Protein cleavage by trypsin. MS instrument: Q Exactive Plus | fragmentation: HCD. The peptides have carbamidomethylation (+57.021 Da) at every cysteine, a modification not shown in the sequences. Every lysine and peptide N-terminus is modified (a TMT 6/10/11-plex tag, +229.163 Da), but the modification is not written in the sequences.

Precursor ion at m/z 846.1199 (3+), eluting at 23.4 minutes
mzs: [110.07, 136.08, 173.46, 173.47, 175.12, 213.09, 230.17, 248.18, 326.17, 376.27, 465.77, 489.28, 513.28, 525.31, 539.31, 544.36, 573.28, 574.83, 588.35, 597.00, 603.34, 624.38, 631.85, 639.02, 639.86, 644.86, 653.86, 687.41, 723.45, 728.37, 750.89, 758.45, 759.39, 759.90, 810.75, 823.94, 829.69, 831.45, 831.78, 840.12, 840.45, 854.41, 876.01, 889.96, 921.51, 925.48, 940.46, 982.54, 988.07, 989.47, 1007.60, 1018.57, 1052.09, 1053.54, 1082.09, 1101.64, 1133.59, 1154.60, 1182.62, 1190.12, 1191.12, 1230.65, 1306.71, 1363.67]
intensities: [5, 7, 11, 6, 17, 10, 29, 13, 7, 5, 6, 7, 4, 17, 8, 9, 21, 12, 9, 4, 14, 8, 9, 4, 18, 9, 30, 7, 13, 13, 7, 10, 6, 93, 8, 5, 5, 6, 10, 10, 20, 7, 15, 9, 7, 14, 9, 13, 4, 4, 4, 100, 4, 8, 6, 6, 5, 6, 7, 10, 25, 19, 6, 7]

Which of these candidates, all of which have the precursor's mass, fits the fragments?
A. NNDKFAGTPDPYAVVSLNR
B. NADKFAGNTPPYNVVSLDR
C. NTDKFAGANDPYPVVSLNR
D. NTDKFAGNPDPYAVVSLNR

(A)
For the b and y ions, the match counts are 20 for A, 1 for B, 5 for C and 14 for D.

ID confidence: 0.99
Matched peaks:
m/z 1018.57: y9
m/z 759.90: b10^2
m/z 653.86: b8^2
m/z 230.17: intact tag
m/z 573.28: b3
m/z 840.45: precursor-NH3^3
m/z 1230.65: y11
m/z 175.12: y1
m/z 603.34: b7^2
m/z 925.48: b13^2
m/z 982.54: y16^2
m/z 574.83: b6^2
m/z 840.12: precursor-H2O^3
m/z 758.45: y7
m/z 213.09: int(PD)
m/z 588.35: y5
m/z 644.86: b8-H2O^2
m/z 889.96: b12^2
m/z 539.31: b5^2
m/z 136.08: imm Y
m/z 687.41: y6
m/z 489.28: y4
m/z 750.89: b10-H2O^2
m/z 921.51: y8
m/z 1306.71: b8
m/z 465.77: b4^2
m/z 1133.59: y10